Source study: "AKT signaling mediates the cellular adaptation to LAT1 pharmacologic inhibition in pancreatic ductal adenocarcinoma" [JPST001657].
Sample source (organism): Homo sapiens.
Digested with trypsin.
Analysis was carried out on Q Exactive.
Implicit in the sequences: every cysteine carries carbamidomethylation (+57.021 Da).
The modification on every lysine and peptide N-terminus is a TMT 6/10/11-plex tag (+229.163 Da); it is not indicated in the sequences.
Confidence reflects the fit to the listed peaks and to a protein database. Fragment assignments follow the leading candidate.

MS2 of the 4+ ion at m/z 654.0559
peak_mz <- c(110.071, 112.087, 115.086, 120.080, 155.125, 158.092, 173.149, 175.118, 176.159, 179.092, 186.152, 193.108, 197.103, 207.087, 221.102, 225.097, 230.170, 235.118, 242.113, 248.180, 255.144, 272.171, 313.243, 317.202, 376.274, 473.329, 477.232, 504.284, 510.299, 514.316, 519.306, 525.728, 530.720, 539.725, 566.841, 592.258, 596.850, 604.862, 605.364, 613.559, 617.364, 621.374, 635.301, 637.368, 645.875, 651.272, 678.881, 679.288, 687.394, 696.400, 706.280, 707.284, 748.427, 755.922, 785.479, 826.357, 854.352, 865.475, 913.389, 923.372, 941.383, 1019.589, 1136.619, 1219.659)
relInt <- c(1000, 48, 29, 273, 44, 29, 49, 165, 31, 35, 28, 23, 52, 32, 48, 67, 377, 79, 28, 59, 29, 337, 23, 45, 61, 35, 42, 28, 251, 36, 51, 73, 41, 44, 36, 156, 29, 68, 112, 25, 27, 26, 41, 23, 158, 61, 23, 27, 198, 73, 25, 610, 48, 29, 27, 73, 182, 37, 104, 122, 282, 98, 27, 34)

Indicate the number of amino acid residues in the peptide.
18 residues.

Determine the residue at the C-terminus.
The residue is arginine (R).

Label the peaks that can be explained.
immonium H at 110.071; b4 at 707.284; cleaved tag at 230.170; y2 at 272.171; b6 at 941.383; immonium F at 120.080; y7-H3PO4++ at 510.299; b5 at 854.352; y1 at 175.118; y10-H3PO4++ at 645.875; b3 at 592.258; b6-H2O at 923.372; a6 at 913.389; y7-H3PO4 at 1019.589; int PH at 235.118; a5 at 826.357; int SH at 225.097; int SH-CO at 197.103; immonium R-NH3 at 112.087; b1 at 317.202; b7++ at 539.725; b2 at 477.232; b7-H2O++ at 530.720; y8-H3PO4++ at 566.841; int SH-H2O at 207.087; y2-NH3 at 255.144; y1-NH3 at 158.092; a4 at 679.288; y5-H3PO4 at 785.479; y9-H3PO4++ at 617.364

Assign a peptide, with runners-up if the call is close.
* SCDDFSHM[+15.9949]GTLPHSKS[+79.9663]PR | highly likely, 85%
* SCDDFSHM[+15.9949]GTLPHS[+79.9663]KSPR | less likely, 10%

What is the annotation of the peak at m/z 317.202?
m/z 317.202 is b1: the first residue (S), charge 1+.

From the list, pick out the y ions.
y1 and y2.

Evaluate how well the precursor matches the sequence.
theoretical_mz=654.0552; error=+1.0 ppm.